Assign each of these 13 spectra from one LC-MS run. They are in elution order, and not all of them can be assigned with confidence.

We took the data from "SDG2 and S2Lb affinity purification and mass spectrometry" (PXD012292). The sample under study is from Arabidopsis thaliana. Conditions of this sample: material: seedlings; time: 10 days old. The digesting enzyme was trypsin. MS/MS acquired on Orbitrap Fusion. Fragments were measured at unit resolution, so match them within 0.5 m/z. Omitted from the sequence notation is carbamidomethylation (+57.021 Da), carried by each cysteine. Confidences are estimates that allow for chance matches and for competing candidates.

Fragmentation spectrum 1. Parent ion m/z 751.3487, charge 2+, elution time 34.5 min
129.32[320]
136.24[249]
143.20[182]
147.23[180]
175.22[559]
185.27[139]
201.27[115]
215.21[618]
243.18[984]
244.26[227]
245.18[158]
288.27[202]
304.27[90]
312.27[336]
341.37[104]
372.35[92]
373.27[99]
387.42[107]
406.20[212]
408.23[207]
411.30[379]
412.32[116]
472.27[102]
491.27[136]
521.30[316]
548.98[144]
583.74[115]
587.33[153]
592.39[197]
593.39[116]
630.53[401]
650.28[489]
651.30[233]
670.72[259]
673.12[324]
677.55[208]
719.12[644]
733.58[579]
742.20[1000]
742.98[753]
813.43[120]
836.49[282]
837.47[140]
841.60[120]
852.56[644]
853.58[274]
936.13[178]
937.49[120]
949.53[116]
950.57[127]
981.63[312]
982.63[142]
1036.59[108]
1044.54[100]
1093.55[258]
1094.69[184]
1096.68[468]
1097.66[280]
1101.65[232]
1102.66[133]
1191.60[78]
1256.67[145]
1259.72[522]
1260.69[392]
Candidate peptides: {"(ac)-AEYDESGPSIVHR": "probable"}
Order taken from the database: A1-E2, S6-I10
Assigned peaks: {"parent-H2O++": 742.20, "b2": 243.18, "y8": 852.56, "a2": 215.21, "y1": 175.22, "y11": 1259.72, "b5": 650.28, "y10": 1096.68, "y11++": 630.53, "y11 isotope": 1260.69, "y3": 411.30, "y2": 312.27, "b4": 521.30, "y9": 981.63, "y10 isotope": 1097.66, "y8 isotope": 853.58, "immonium Y": 136.24, "b5 isotope": 651.30, "b3": 406.20, "y10++": 548.98, "y9 isotope": 982.63, "y9++": 491.27, "y3 isotope": 412.32}

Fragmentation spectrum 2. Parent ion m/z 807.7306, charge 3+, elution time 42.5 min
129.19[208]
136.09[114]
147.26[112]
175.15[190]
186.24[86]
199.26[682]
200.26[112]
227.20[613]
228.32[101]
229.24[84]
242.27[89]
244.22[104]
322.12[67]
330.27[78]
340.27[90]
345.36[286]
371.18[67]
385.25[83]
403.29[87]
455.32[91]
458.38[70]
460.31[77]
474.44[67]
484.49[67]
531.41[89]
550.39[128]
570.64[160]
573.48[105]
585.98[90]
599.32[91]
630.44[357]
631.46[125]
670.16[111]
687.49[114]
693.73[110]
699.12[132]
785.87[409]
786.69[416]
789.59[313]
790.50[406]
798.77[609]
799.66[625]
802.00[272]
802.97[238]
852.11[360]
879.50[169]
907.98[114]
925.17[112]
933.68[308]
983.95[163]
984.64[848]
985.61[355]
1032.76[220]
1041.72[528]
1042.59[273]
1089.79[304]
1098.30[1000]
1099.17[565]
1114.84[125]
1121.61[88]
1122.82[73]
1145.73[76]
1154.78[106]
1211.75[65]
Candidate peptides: {"IIIDTYGGW(ox)GAHGGGAFSGKDPTK": "possible", "IIIDTYGGWGAH(ox)GGGAFSGKDPTK": "unlikely"}
Assigned peaks for the first candidate: {"y22++": 1098.30, "a2": 199.26, "b2": 227.20, "y21++": 1041.72, "y18++": 852.11, "y19++": 933.68, "y3": 345.36, "parent-H2O+++": 802.00, "y1-H2O": 129.19, "y8": 879.50, "y20++": 983.95, "b14-H2O++": 699.12, "immonium Y": 136.09, "y1": 147.26, "y15++": 693.73, "y23++": 1154.78, "b4": 455.32, "b3": 340.27, "y12": 1121.61, "y4": 460.31, "b3-H2O": 322.12}

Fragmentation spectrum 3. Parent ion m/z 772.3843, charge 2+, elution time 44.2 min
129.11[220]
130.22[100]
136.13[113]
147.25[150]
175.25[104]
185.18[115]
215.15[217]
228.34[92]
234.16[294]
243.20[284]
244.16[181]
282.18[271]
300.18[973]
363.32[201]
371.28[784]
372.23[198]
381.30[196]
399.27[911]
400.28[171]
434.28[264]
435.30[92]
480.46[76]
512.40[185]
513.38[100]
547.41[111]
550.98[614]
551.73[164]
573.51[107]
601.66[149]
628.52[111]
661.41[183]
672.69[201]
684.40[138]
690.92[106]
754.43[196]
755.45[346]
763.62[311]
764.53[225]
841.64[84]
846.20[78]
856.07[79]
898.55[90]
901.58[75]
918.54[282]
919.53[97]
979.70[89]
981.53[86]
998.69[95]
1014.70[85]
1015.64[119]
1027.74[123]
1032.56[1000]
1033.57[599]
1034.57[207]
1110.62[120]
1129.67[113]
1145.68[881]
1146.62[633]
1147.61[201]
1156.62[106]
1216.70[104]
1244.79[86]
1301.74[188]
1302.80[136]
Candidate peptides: {"(+26)-ESGVINEQNLAESK": "possible", "(+26)-ESGVINEQNIAESK": "possible"}
Assigned peaks for the first candidate: {"y9": 1032.56, "b3": 300.18, "b4": 399.27, "y10": 1145.68, "a4": 371.28, "y10 isotope": 1146.62, "y9 isotope": 1033.57, "b7": 755.45, "parent-H2O++": 763.62, "y2": 234.16, "b2": 243.20, "y8": 918.54, "b3-H2O": 282.18, "y4": 434.28, "y1-H2O": 129.11, "a2": 215.15, "y3": 363.32, "b4-H2O": 381.30, "y12": 1301.74, "b5": 512.40, "y6": 661.41, "b4 isotope": 400.28, "y1": 147.25, "y12 isotope": 1302.80, "b10": 1110.62, "y5": 547.41, "y10++": 573.51, "y8 isotope": 919.53, "y4 isotope": 435.30, "y11": 1244.79, "y8-NH3": 901.58}

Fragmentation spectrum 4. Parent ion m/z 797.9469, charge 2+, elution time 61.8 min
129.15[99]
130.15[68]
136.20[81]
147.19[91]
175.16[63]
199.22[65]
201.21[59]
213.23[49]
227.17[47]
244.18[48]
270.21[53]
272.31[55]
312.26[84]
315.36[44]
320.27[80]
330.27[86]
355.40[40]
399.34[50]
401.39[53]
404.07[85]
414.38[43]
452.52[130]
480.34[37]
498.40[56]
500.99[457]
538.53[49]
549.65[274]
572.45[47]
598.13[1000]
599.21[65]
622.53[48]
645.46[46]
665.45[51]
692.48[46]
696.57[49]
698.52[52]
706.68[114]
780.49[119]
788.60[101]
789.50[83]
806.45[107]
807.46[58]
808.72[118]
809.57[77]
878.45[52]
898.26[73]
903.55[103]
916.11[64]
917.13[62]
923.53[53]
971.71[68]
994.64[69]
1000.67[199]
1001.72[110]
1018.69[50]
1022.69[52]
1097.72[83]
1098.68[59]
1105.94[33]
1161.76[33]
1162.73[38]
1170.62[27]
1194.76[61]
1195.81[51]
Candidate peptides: {"(ac)-SSIAPPPPPPPPVTAK": "likely"}
Assigned peaks: {"y12++": 598.13, "y10++": 500.99, "y11++": 549.65, "y10": 1000.67, "y9++": 452.52, "y10 isotope": 1001.72, "y8": 806.45, "y9": 903.55, "y1-H2O": 129.15, "y1": 147.19, "b3": 330.27, "y8++": 404.07, "b3-H2O": 312.26, "y11": 1097.72, "b2-H2O": 199.22, "y12": 1194.76, "y11 isotope": 1098.68, "y2-NH3": 201.21, "y8 isotope": 807.46, "y12 isotope": 1195.81, "b5-H2O": 480.34}

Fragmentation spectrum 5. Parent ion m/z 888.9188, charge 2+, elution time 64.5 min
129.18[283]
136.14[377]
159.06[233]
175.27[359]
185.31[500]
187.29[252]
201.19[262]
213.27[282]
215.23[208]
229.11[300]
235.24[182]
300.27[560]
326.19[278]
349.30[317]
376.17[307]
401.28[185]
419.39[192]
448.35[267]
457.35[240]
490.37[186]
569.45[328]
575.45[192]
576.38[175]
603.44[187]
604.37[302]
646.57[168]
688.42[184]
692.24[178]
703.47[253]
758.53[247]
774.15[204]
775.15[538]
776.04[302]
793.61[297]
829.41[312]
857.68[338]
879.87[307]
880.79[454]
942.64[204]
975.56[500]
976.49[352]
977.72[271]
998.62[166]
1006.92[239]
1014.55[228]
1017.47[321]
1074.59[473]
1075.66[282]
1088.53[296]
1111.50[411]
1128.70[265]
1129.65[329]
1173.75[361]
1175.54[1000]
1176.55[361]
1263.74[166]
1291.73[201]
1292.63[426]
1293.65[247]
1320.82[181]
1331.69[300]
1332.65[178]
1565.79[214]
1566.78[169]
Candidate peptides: {"(ac)-DAPMFVVGVNEHEYK": "possible"}
Assigned peaks: {"y13++": 775.15, "y8": 975.56, "y9": 1074.59, "immonium Y": 136.14, "y10": 1173.75, "y8 isotope": 976.49, "parent-H2O++": 879.87, "b5": 604.37, "b2": 229.11, "y1-H2O": 129.18, "y9 isotope": 1075.66, "b3": 326.19, "a2": 201.19, "b6": 703.47, "b4": 457.35, "y5-NH3": 688.42, "y11": 1320.82}

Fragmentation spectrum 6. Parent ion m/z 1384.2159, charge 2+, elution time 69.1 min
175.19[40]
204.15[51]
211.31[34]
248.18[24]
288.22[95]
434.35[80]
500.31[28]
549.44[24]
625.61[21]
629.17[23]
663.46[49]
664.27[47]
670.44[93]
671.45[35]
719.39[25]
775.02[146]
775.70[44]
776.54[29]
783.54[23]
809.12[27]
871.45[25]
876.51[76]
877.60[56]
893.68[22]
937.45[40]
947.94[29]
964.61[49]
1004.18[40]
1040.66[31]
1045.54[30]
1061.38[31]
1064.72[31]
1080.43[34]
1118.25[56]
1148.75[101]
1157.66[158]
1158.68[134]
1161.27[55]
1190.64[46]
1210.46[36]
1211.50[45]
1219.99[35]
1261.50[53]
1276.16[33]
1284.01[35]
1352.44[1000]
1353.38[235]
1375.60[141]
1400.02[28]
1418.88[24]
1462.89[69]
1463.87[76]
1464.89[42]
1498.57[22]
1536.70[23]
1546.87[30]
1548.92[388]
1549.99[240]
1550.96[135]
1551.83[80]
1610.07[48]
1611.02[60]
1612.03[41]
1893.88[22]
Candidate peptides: {"RLYQM(ox)QQNGTLLFPAINVNDSVTK with an M+1 precursor": "possible"}
Assigned peaks: {"y11": 1157.66, "y11 isotope": 1158.68, "y4": 434.35, "b12 isotope": 1463.87, "y8": 876.51, "b12": 1462.89, "b7": 964.61, "y6": 663.46, "y2": 248.18, "y5": 549.44}

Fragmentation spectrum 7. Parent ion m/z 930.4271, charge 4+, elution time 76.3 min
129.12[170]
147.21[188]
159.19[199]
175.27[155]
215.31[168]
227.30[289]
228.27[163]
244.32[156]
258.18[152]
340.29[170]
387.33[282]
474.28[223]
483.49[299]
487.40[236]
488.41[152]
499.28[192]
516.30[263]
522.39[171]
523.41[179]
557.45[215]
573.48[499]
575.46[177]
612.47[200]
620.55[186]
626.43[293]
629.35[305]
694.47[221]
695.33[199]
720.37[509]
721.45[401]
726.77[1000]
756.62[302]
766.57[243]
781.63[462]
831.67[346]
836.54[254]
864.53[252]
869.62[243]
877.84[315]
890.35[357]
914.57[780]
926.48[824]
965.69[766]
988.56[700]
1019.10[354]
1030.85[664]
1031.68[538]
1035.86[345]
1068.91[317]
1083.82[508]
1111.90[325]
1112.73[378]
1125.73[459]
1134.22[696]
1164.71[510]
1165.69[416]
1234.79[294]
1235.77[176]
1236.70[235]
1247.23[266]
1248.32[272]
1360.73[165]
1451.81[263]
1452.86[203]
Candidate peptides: {"CPEEIGAGDQGHMFGYATDETPELM(ox)PLSHVLATK with an M+1 precursor": "probable"}
Order taken from the database: C1-P2, G6-H12, M13-D19, P22-E23, P26-T33
Assigned peaks: {"y13++": 726.77, "y9": 965.69, "b21++": 1134.22, "y29+++": 1030.85, "b20++": 1083.82, "y10": 1112.73, "b19++": 1019.10, "b5": 629.35, "y9++": 483.49, "b12++": 626.43, "b3": 387.33, "b23++": 1247.23, "y13": 1451.81, "b4": 516.30, "y1": 147.21, "y1-H2O": 129.12, "b2": 258.18}

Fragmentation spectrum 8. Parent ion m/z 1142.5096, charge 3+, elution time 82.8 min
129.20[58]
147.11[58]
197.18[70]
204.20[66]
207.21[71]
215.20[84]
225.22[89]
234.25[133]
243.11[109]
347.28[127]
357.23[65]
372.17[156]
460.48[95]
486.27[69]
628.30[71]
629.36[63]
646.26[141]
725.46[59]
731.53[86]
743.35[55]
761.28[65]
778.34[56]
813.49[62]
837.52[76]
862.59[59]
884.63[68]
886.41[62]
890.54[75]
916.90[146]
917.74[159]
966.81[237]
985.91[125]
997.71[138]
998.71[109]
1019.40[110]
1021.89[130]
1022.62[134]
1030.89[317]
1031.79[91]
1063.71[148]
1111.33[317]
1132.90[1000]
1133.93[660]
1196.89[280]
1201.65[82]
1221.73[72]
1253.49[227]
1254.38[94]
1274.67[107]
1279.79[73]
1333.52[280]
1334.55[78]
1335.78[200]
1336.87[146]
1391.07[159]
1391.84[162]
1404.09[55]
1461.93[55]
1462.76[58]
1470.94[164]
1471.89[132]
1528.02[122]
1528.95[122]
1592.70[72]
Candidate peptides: {"(ac)-EAENCDCLQGFQVCHSLGGGTGSGMGTLLISK": "probable"}
Order taken from the database: E1-A2, G10-F11, C14-L17, G20-T21, G22-G24, G26-L29
Assigned peaks: {"y23++": 1132.90, "y21++": 1030.89, "y26++": 1333.52, "y24++": 1196.89, "y20++": 966.81, "y25++": 1253.49, "y15": 1335.78, "y28++": 1470.94, "y27++": 1391.07, "b3": 372.17, "y11": 1063.71, "y15 isotope": 1336.87, "y19++": 916.90, "b5": 646.26, "y2": 234.25, "y3": 347.28, "y29++": 1528.02, "b2": 243.11, "y4 or y9++": 460.48, "b2-H2O": 225.22, "y7": 731.53, "a2": 215.20, "b22-H2O++": 1201.65, "y13": 1221.73, "b5-H2O": 628.30, "b4": 486.27, "b6": 761.28, "y8": 862.59, "y1": 147.11, "y1-H2O": 129.20, "y28-H2O++": 1461.93, "b6-H2O": 743.35}

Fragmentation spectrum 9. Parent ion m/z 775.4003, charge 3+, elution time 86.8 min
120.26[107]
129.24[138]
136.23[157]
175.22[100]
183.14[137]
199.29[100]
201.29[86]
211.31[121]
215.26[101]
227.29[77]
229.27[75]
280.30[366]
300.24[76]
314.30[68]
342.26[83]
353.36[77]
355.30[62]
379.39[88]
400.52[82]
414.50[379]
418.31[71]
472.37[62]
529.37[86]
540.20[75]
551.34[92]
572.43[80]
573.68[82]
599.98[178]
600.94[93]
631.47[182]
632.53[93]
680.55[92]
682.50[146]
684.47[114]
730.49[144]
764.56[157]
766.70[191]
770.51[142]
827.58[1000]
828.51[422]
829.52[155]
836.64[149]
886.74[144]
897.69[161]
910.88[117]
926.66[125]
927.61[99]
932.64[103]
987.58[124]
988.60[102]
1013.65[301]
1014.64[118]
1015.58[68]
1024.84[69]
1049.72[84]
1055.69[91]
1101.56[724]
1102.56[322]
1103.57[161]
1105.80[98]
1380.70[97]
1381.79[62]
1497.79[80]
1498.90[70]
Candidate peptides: {"(+26)-RGMDVVDMGNPLSVPVGGATLGR": "likely"}
Assigned peaks: {"y9": 827.58, "b10": 1101.56, "y9 isotope": 828.51, "y9++": 414.50, "b10 isotope": 1102.56, "y11": 1013.65, "y7": 631.47, "b11++": 599.98, "y8": 730.49, "b1": 183.14, "y10": 926.66, "b9": 987.58, "y11 isotope": 1014.64, "b6": 684.47, "y1": 175.22, "b13-H2O": 1380.70, "y7 isotope": 632.53, "b10++": 551.34, "b7++": 400.52, "b14": 1497.79, "b3-H2O": 353.36, "b14 isotope": 1498.90, "b13-H2O isotope": 1381.79}

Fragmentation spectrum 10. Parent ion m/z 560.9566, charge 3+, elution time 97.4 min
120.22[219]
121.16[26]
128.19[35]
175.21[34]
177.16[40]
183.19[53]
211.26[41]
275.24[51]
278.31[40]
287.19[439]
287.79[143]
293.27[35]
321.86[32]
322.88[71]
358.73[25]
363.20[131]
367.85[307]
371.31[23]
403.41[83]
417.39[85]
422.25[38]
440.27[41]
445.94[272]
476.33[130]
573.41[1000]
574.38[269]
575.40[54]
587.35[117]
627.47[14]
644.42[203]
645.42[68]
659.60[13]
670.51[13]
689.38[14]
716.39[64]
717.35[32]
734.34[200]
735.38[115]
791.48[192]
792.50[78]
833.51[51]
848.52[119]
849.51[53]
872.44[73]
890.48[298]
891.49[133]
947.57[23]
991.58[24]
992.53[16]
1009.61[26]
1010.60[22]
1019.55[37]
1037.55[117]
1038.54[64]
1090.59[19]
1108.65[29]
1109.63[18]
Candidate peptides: {"(ac)-LHFFM(ox)VGFAPLTSR": "probable"}
Order taken from the database: L1-H2, T12-S13
Assigned peaks: {"y5": 573.41, "y5++": 287.19, "b5++": 367.85, "b7": 890.48, "b7++": 445.94, "y5 isotope": 574.38, "immonium F": 120.22, "y6": 644.42, "b5": 734.34, "y7": 791.48, "b7 isotope": 891.49, "y3": 363.20, "y4": 476.33, "y8": 848.52, "b8": 1037.55, "b4": 587.35, "b5 isotope": 735.38, "b6++": 417.39, "y7 isotope": 792.50, "b7-H2O": 872.44, "y6++": 322.88, "y6 isotope": 645.42, "b5-H2O": 716.39, "b8 isotope": 1038.54, "y8 isotope": 849.51, "b2-H2O": 275.24, "b6": 833.51, "b3": 440.27, "b3-H2O": 422.25, "b8-H2O": 1019.55, "b2": 293.27, "a1": 128.19, "y1": 175.21, "b5-H2O isotope": 717.35, "b9": 1108.65, "y9": 947.57, "b9-H2O": 1090.59, "b9 isotope": 1109.63}

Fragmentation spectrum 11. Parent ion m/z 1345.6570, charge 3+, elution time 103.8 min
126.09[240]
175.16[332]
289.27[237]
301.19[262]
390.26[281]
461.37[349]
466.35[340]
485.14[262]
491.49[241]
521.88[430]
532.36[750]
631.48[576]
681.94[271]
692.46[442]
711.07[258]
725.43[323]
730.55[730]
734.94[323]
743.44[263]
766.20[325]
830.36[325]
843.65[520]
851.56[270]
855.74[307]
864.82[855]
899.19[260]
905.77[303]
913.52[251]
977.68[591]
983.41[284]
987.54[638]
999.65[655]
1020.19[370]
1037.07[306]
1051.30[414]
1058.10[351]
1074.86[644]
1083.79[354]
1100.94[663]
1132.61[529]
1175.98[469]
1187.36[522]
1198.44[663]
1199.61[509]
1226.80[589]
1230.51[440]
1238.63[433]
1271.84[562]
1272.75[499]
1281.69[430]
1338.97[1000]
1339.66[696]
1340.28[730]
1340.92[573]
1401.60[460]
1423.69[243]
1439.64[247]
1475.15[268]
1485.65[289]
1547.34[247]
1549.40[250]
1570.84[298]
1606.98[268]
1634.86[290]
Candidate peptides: {"GTGIGGGNDEREQTLNQLLTEMDGFEGNTGVIVVAATNR with an M+1 precursor": "likely", "GTGIGGGNDEREQTLNQLLTEMDGFEGN(deam)TGVIVVAATNR": "unlikely"}
Assigned peaks for the first candidate: {"y5": 532.36, "y7": 730.55, "parent-H2O+++": 1339.66, "y11": 1100.94, "y10": 999.65, "b19++": 977.68, "y6": 631.48, "y13": 1271.84, "y8": 843.65, "y13 isotope": 1272.75, "y4": 461.37, "y1": 175.16, "y3": 390.26, "b15++": 743.44, "y2": 289.27}

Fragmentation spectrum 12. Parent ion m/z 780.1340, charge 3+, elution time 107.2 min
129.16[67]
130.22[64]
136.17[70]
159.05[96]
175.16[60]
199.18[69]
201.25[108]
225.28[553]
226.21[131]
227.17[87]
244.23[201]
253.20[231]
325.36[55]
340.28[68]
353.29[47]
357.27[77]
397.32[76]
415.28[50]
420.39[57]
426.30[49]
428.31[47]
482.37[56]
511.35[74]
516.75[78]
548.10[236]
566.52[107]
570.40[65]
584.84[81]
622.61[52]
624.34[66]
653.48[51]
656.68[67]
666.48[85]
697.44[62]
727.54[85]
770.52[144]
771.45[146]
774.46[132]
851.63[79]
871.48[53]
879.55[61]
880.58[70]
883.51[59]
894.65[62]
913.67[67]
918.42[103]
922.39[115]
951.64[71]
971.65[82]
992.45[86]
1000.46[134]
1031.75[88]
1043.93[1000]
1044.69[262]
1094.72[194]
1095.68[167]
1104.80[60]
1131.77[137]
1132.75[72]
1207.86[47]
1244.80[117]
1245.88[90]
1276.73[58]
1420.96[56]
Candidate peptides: {"(+26)-LLSGVTIAHGGVLPNINSVLLPK": "likely"}
Assigned peaks: {"y21++": 1043.93, "a2": 225.28, "y10++": 548.10, "b2": 253.20, "y2": 244.23, "y10": 1094.72, "y10 isotope": 1095.68, "y7": 770.52, "b12": 1131.77, "y20++": 1000.46, "parent-H2O+++": 774.46, "b13": 1244.80, "y18++": 922.39, "b12++": 566.52, "b13 isotope": 1245.88, "y19++": 971.65, "b11++": 516.75, "y3": 357.27, "b4": 397.32, "b12 isotope": 1132.75, "y1-H2O": 129.16, "y8": 883.51, "y14": 1420.96, "y17++": 871.48, "y11": 1207.86}

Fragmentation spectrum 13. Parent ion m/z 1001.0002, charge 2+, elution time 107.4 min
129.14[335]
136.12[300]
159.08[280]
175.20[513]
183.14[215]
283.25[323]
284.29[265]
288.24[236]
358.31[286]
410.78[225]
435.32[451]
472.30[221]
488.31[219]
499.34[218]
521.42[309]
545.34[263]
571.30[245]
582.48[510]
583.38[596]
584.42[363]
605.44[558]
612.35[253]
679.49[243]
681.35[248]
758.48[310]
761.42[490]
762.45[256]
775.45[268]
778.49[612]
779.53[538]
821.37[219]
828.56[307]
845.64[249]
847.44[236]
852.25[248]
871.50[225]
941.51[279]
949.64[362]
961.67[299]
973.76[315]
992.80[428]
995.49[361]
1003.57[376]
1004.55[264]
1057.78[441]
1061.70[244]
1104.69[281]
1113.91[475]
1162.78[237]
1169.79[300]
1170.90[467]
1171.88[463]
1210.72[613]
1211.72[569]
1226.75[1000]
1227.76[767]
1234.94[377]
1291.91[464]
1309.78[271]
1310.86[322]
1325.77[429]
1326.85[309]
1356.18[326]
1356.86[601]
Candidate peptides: no peptide assigned